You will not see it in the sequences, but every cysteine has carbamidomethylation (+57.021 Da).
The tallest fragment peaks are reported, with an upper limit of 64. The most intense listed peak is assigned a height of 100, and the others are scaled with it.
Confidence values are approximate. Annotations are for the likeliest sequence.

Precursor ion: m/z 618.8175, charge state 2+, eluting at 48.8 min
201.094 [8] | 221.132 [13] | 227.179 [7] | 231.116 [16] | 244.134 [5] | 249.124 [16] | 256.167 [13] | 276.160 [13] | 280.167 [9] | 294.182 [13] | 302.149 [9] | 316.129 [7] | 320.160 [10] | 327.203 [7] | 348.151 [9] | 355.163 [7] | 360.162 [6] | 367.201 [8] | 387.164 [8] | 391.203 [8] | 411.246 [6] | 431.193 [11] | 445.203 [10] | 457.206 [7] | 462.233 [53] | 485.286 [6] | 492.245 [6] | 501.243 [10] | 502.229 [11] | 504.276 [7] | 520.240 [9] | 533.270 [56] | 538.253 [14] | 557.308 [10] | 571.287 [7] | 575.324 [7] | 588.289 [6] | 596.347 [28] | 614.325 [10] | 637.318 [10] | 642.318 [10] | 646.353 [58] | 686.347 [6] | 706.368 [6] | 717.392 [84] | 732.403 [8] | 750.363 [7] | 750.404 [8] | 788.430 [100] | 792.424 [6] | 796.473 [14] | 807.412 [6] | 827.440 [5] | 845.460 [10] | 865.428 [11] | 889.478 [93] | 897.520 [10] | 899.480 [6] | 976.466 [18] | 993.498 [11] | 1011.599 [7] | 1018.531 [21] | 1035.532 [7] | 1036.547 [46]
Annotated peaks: 462.23 [y3 +WEK], 533.27 [y4 +A], 646.35 [y5 +L], 717.39 [y6 +A], 788.43 [y7 +A], 520.24 [b5], 445.20 [y3-NH3], 431.19 [b4-H2O], 502.23 [b5-H2O], 686.35 [b7-H2O], 492.25 [a5], 256.17 [internal AAL], 316.13 [internal WE], 327.20 [internal AAAL], 387.16 [internal AWE]
First choice: TEFAAALAWEK
Confidence: firm
Molecular formula: C58H85N13O17 | Calculated mass: 1235.6186 Da | Matched intensity: 43% | Bond coverage: 5 of 10 | Neutral mass: 1235.620 Da

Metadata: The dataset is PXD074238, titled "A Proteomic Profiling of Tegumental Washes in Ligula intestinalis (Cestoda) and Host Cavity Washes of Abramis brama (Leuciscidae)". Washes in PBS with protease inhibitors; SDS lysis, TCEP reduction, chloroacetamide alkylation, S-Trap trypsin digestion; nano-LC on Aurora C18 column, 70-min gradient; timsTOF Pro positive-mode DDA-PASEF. The sample: extract: PBS wash with protease inhibitors. Protease used: trypsin. The spectra were recorded on timsTOF Pro.